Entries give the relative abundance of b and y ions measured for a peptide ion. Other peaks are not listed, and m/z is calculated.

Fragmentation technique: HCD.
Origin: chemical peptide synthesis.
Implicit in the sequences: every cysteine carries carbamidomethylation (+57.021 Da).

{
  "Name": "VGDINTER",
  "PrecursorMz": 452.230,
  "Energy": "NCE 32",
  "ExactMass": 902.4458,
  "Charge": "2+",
  "peak_list": [[804.385, 100, "y7"], [747.363, 32, "y6"], [632.336, 36, "y5"], [519.252, 38, "y4"], [405.209, 9, "y3"], [304.162, 3, "y2"], [272.124, 23, "b3"], [175.119, 14, "y1"], [157.097, 12, "b2"]]
}

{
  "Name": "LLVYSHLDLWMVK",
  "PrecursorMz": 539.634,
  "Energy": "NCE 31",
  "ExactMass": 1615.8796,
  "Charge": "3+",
  "peak_list": [[1291.650, 7, "y10"], [1128.587, 22, "y9"], [1041.555, 12, "y8"], [941.509, 2, "b8"], [904.496, 26, "y7"], [791.412, 16, "y6"], [752.405, 35, "y12++"], [713.398, 2, "b6"], [695.863, 100, "y11++"], [676.385, 8, "y5"], [646.329, 55, "y10++"], [564.797, 46, "y9++"], [563.301, 5, "y4"], [521.281, 34, "y8++"], [377.222, 9, "y3"], [326.244, 2, "b3"], [246.181, 14, "y2"], [227.175, 43, "b2"], [147.113, 25, "y1"]]
}

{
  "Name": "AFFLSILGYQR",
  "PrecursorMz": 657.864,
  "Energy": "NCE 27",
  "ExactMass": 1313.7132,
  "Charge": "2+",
  "peak_list": [[1096.615, 30, "y9"], [949.547, 40, "y8"], [836.462, 100, "y7"], [792.465, 3, "b7"], [749.430, 31, "y6"], [679.381, 5, "b6"], [636.346, 63, "y5"], [566.297, 8, "b5"], [548.811, 4, "y9++"], [523.262, 78, "y4"], [479.265, 9, "b4"], [466.241, 11, "y3"], [366.181, 51, "b3"], [303.178, 6, "y2"], [219.113, 32, "b2"], [175.119, 6, "y1"]]
}

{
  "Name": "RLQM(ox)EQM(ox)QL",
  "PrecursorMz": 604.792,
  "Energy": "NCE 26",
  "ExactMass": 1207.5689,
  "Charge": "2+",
  "peak_list": [[1077.482, 17, "b8"], [949.423, 83, "b7"], [939.391, 1, "y7"], [811.332, 4, "y6"], [802.388, 100, "b6"], [674.329, 36, "b5"], [545.286, 23, "b4"], [539.244, 27, "b8++"], [535.254, 5, "y4"], [475.215, 92, "b7++"], [407.196, 21, "y3"], [401.697, 24, "b6++"], [398.251, 33, "b3"], [337.668, 5, "b5++"], [270.192, 13, "b2"], [260.160, 22, "y2"], [132.102, 3, "y1"]]
}

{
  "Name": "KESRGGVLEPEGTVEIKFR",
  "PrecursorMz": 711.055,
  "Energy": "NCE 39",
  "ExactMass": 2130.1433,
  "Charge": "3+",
  "peak_list": [[1175.642, 42, "y10"], [1078.589, 39, "y9"], [956.516, 65, "b9"], [949.547, 74, "y8"], [892.525, 11, "y7"], [827.473, 35, "b8"], [791.477, 35, "y6"], [714.389, 42, "b7"], [692.409, 53, "y5"], [615.321, 11, "b6"], [563.366, 55, "y4"], [558.299, 8, "b5"], [501.278, 11, "b4"], [478.762, 11, "b9++"], [475.277, 6, "y8++"], [450.282, 26, "y3"], [414.240, 11, "b8++"], [357.698, 9, "b7++"], [322.187, 18, "y2"], [258.145, 6, "b2"], [175.119, 100, "y1"], [173.092, 5, "b3++"]]
}

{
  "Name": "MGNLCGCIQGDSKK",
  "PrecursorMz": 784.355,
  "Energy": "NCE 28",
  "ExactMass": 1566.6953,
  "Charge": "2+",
  "peak_list": [[1421.597, 4, "b13"], [1265.598, 15, "y11"], [1206.470, 10, "b11"], [1152.514, 100, "y10"], [1034.422, 9, "b9"], [992.483, 79, "y9"], [935.461, 9, "y8"], [906.363, 8, "b8"], [718.835, 38, "y13++"], [711.302, 4, "b13++"], [690.324, 25, "y12++"], [662.347, 23, "y6"], [633.302, 23, "y11++"], [576.760, 14, "y10++"], [576.227, 13, "b5"], [534.288, 33, "y5"], [477.267, 4, "y4"], [416.196, 26, "b4"], [362.240, 25, "y3"], [303.112, 69, "b3"], [275.208, 8, "y2"], [189.069, 6, "b2"], [147.113, 10, "y1"]]
}

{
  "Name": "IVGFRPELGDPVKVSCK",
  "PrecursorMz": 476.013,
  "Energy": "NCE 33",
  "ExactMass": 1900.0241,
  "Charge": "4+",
  "peak_list": [[1084.579, 2, "b10"], [989.508, 3, "y9"], [932.487, 1, "y8"], [844.943, 8, "y15++"], [817.460, 22, "y7"], [816.432, 3, "y14++"], [799.446, 4, "b7"], [720.407, 22, "y6"], [664.848, 6, "y12++"], [621.339, 67, "y5"], [596.654, 25, "y16+++"], [563.631, 60, "y15+++"], [551.800, 2, "y10++"], [544.624, 2, "y14+++"], [495.258, 4, "y9++"], [493.244, 40, "y4"], [466.747, 3, "y8++"], [409.234, 100, "y7++"], [400.227, 8, "b7++"], [394.175, 26, "y3"], [360.707, 3, "y6++"], [311.173, 9, "y5++"], [307.143, 11, "y2"], [213.160, 14, "b2"], [147.113, 10, "y1"]]
}

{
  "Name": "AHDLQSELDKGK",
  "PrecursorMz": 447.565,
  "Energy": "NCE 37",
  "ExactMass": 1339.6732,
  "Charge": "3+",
  "peak_list": [[781.348, 2, "b7"], [776.415, 15, "y7"], [689.383, 9, "y6"], [652.305, 7, "b6"], [565.273, 13, "b5"], [560.340, 35, "y5"], [447.256, 41, "y4"], [437.214, 45, "b4"], [332.229, 52, "y3"], [324.130, 100, "b3"], [283.140, 6, "b5++"], [280.674, 4, "y5++"], [209.103, 74, "b2"], [204.134, 47, "y2"], [166.618, 1, "y3++"], [147.113, 7, "y1"]]
}

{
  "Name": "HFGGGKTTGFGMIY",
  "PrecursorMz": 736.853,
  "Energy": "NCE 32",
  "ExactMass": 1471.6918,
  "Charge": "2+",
  "peak_list": [[1335.640, 7, "y13"], [1188.572, 14, "y12"], [1178.541, 21, "b12"], [1047.501, 8, "b11"], [990.479, 7, "b10"], [843.411, 4, "b9"], [788.365, 2, "y7"], [786.389, 4, "b8"], [685.342, 5, "b7"], [646.316, 8, "b13++"], [589.774, 32, "b12++"], [584.294, 12, "b6"], [566.279, 3, "y11++"], [524.254, 9, "b11++"], [495.743, 2, "b10++"], [426.206, 1, "y3"], [422.209, 1, "b9++"], [399.178, 5, "b4"], [393.698, 1, "b8++"], [342.156, 3, "b3"], [295.165, 25, "y2"], [285.135, 100, "b2"], [182.081, 15, "y1"]]
}

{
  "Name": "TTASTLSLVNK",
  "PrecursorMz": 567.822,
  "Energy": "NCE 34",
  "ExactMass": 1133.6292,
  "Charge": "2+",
  "peak_list": [[1033.589, 9, "y10"], [932.541, 100, "y9"], [861.504, 79, "y8"], [774.472, 38, "y7"], [673.424, 35, "y6"], [560.340, 58, "y5"], [473.308, 21, "y4"], [360.224, 38, "y3"], [261.156, 61, "y2"], [203.103, 56, "b2"], [147.113, 27, "y1"]]
}

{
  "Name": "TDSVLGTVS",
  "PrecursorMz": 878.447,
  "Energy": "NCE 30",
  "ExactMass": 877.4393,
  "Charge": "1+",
  "peak_list": [[674.336, 18, "b7"], [573.288, 11, "b6"], [516.266, 47, "b5"], [476.271, 22, "y5"], [403.182, 100, "b4"], [304.114, 98, "b3"], [217.082, 40, "b2"], [205.118, 20, "y2"]]
}

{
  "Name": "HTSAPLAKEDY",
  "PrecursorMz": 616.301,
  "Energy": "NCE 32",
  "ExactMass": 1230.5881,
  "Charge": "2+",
  "peak_list": [[1094.536, 25, "y10"], [993.489, 41, "y9"], [906.457, 12, "y8"], [835.420, 69, "y7"], [806.452, 14, "b8"], [678.357, 51, "b7"], [625.283, 30, "y5"], [554.246, 63, "y4"], [525.764, 38, "b10++"], [468.251, 39, "b9++"], [397.183, 43, "b4"], [297.108, 12, "y2"], [239.114, 100, "b2"], [182.081, 35, "y1"]]
}